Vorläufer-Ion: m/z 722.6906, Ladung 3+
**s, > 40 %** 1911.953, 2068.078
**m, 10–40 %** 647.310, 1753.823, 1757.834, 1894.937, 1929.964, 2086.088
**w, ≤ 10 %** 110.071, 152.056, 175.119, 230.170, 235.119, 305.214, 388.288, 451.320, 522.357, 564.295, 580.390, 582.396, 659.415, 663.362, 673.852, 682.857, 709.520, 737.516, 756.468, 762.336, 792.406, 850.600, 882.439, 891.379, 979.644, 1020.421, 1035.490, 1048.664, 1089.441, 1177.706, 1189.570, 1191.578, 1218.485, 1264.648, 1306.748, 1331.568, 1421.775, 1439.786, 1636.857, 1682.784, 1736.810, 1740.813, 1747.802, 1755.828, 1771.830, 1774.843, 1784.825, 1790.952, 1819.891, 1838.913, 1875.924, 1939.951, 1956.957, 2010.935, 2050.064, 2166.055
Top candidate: (+304.21)-K(+304.21)IES(+79.97)EEDTNQER
Conf.: very strong, 99%
Formula: C74[13C]14H147N20[15N]4O36P
Precursor error: +0.1 ppm
Bond coverage: 8 of 11
Protein: Golgi phosphoprotein 3-like (Golph3l, Q8R088)
Species: Mus musculus
Residues the ladder does not order: T8-E11
Assignments: y1+ = 175.119; tag ion = 305.214; y5+ = 647.310; a1+ = 709.520; b1+ = 737.516; y6+ = 762.336; b2+ = 850.600; y7+ = 891.379; b3+ = 979.644; y8+ = 1020.421; b4-H3PO4+ = 1048.664; y9-H3PO4+ = 1089.441; b5-H3PO4+ = 1177.706; y10-H3PO4+ = 1218.485; b6-H3PO4+ = 1306.748; y11-H3PO4+ = 1331.568; b7-H3PO4+ = 1421.775; b9-H3PO4+ = 1636.857; prec+ = 2166.055

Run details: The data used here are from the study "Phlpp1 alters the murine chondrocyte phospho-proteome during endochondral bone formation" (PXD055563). Sample from Mus musculus. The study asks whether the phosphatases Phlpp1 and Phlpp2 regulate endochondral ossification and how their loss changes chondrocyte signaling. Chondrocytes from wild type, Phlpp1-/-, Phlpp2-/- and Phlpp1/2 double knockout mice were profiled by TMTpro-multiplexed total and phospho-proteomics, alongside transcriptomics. Experimental condition: material: chondrocytes; extract: phosphopeptide enriched (Fe-NTA); fraction: 04. Proteolysis was carried out with trypsin. Run on Orbitrap Fusion Lumos.